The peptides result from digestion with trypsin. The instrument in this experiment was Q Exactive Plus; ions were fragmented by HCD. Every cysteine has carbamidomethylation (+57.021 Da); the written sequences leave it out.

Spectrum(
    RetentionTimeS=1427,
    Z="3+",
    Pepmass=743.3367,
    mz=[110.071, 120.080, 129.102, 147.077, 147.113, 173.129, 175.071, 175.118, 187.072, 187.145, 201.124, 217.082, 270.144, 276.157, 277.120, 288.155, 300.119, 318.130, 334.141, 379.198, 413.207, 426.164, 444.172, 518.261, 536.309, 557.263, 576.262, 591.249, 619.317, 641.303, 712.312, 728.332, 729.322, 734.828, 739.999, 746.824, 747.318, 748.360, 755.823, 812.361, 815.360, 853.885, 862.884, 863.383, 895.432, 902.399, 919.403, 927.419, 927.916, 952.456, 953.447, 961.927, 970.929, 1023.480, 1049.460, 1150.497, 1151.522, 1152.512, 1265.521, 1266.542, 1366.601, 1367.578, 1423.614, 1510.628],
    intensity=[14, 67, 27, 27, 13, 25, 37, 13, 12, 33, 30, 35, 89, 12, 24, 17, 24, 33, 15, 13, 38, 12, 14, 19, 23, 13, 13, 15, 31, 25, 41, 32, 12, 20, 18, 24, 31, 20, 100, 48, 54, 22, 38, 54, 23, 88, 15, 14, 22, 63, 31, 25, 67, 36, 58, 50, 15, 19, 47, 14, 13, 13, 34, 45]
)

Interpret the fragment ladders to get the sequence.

The precursor appears at m/z 743.3367 with charge 3+; its neutral mass is 2226.988 Da.

Starting from water plus a proton (19.018), the y series reads from the C-terminus:
y1 147.113: +128.095 = K
y2 276.157: +129.044 = E
y3 413.207: +137.050 = H
y5 641.303: +228.096 = a gap that may be D + L/I, or E + V, or M + P, or N + N (this step gives no order)
y6 728.332: +87.029 = S
y7 815.360: +87.028 = S
y8 902.399: +87.039 = S
y9 1049.460: +147.061 = F
y10 1150.497: +101.037 = T
y11 1265.521: +115.024 = D
y ion 1510.628: +245.107 = an unread stretch
Final y -> MH+: 717.37 = an unread stretch

b fragments, read from the N-terminus, starting with one proton (1.007):
b2 175.071: +174.064 = tentatively S + S
b3 288.155: +113.084 = L/I

Given the precursor mass, the b ion at 288.155 and the y ion at 1510.628 break bonds that are 430.22 apart: an unread stretch

From these steps alone: <174.064>L<430.22><245.107>DTFSSS<228.096>HEK. Each L may be isoleucine.

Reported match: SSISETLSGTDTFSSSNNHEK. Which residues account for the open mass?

SS weighs 174.064, for the gap of 174.064.
SETL weighs 430.206, for the gap of 430.22.
SGT weighs 245.101, for the gap of 245.107.
NN weighs 228.086, for the gap of 228.096.
The peptide's calculated mass is 2226.988 Da.

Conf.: firm, 99%
Fragment assignments:
110.071 → imm H
120.080 → imm F
129.102 → y1-H2O
147.077 → a2
147.113 → y1
173.129 → internal-SI-CO
175.071 → b2
201.124 → internal-SI
217.082 → internal-SE
270.144 → b3-H2O
276.157 → y2
288.155 → b3
300.119 → internal-SET-H2O
318.130 → internal-SET
413.207 → y3
641.303 → y5
712.312 → y13^2
728.332 → y6
746.824 → y14-H2O^2
747.318 → y14-NH3^2
755.823 → y14^2
812.361 → y15^2
815.360 → y7
853.885 → y16-H2O^2
862.884 → y16^2
863.383 → y16^2 M+1
902.399 → y8
927.419 → y17^2
927.916 → y17^2 M+1
961.927 → y18-H2O^2
970.929 → y18^2
1049.460 → y9
1150.497 → y10
1265.521 → y11
1366.601 → y12
1423.614 → y13
1510.628 → y14